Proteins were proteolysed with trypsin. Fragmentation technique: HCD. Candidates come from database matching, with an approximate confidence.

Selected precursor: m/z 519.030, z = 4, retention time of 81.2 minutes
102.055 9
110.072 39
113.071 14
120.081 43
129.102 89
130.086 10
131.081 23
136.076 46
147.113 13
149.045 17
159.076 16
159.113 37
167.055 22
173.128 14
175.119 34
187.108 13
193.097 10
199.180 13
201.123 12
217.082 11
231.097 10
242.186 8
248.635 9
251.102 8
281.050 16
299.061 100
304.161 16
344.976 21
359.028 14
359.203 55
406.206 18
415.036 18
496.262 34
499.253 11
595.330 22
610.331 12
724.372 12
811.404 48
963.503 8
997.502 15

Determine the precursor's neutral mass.
Using (m/z − 1.00728) × 4, the mass is 2072.091 Da.

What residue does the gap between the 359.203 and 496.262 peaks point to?
gap=137.059; residue=histidine (H); residue mass=137.059

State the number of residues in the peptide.
The peptide is 19 residues long.

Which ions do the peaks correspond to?
102.055 (E immonium), 110.072 (H immonium), 131.081 (a2), 136.076 (Y immonium), 159.076 (b2), 159.113 (int SV-CO), 173.128 (int IS-CO), 175.119 (y1), 187.108 (int SV), 201.123 (int IS), 217.082 (int SE), 231.097 (int TE), 242.186 (int IK), 248.635 (y4++), 304.161 (y8+++), 359.203 (y3), 406.206 (y7++), 496.262 (y4), 499.253 (y9++), 595.330 (y5), 724.372 (y6), 811.404 (y7), 997.502 (y9)

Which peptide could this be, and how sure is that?
GTGYIKTELISVSEVHPSR [confident]

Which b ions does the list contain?
b2.

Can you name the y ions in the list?
y1, y3, y4, y5, y6, y7, y8 and y9.

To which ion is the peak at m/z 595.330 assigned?
m/z 595.330 is y5: the last 5 residues (VHPSR), charge 1+.

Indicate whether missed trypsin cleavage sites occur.
The enzyme failed to cut after K6, giving a count of 1.